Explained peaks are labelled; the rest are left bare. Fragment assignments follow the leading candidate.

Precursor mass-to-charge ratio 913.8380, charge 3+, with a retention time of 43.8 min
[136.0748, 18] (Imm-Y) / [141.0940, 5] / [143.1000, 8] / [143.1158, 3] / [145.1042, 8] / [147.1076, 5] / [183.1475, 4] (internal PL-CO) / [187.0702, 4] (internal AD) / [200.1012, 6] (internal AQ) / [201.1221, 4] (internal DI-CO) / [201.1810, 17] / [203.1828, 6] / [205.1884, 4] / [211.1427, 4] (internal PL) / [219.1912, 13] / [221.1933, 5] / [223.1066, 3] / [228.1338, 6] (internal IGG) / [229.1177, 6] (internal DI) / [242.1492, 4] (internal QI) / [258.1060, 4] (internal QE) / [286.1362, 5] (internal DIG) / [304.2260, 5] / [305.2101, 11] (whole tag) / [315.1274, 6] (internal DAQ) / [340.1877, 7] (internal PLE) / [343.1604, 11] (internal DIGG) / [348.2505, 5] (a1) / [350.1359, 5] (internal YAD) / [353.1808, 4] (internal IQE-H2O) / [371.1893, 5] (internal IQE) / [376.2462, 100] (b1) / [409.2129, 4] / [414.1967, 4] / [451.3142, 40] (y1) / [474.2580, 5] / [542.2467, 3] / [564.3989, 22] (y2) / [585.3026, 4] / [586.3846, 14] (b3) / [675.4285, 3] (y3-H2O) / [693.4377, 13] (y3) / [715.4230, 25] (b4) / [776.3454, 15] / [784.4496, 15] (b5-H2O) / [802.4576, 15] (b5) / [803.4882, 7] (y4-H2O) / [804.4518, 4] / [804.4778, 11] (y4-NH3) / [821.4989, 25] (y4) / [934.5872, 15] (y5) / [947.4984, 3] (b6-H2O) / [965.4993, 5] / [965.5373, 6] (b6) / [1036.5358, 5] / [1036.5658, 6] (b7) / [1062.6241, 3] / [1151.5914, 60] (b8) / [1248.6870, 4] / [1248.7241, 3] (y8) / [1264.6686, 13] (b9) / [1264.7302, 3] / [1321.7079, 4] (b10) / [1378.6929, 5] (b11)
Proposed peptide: (itraq8)-APLESYADIGGLDAQIQEIK(itraq8), near certain
Mods: an iTRAQ 8-plex tag on the N-terminus and an iTRAQ 8-plex tag on K20
Intensity explained: 79%
Backbone bonds with an ion: 16 of 19
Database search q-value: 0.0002
Measured neutral mass: 2738.492 Da
Order taken from the database: P2-L3, D13-Q15

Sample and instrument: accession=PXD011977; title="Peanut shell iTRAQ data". Species: Arachis hypogaea. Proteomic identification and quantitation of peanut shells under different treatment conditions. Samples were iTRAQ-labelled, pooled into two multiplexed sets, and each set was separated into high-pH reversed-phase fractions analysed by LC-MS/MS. Sample conditions: run type: fraction series; material: shell; extract: high-pH reversed-phase peptide fraction; itraq channels: mixed treatment conditions. Digestion of the proteins employed trypsin. Data acquired on TripleTOF 5600.